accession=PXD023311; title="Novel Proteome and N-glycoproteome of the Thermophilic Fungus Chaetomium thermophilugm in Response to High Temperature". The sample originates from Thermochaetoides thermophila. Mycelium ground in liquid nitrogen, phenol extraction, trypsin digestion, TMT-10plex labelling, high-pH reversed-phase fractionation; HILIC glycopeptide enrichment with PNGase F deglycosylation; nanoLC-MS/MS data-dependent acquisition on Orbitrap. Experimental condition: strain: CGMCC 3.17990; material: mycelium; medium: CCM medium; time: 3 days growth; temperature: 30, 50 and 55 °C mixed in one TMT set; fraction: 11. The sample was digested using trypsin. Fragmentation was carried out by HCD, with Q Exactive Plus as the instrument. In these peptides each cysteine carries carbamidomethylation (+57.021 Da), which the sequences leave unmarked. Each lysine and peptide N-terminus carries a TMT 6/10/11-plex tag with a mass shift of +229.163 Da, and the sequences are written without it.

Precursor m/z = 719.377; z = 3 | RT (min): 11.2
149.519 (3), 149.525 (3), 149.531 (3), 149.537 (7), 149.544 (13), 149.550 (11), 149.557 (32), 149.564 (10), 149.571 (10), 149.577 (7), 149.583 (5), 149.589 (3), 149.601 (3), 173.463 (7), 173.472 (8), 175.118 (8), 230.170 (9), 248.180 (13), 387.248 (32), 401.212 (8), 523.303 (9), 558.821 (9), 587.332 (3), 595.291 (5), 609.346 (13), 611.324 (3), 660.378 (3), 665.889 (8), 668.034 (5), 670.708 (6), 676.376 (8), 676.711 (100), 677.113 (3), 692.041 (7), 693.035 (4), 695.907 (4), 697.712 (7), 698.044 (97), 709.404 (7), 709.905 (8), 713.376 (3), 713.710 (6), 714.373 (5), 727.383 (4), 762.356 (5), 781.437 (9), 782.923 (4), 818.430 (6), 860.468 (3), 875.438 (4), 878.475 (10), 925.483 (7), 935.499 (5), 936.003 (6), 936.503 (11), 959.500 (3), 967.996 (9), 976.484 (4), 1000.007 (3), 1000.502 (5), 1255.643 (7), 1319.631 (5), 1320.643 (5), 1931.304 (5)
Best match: AKDGAGSATLSM(+15.99)AM(+15.99)AGAR
Match confidence: near certain
Calculated monoisotopic mass: 2155.1131 Da; Backbone bonds with an ion: 8 of 17; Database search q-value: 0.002; Neutral mass: 2155.109 Da
Marked peaks:
175.118,y1
387.248,b3++
523.303,b7++
558.821,b8++
609.346,b9++
665.889,b10++
709.404,b11++
782.923,b12++
762.356,y8-CH4SO
875.438,y9-CH4SO
976.484,y10-CH4SO
1319.631,y15-CH4SO
698.044,p-CH4SO+++
713.376,p-H2O+++
230.170,whole tag
709.905,b11++ M+1
713.710,p-H2O+++ M+1
1320.643,y15-CH4SO M+1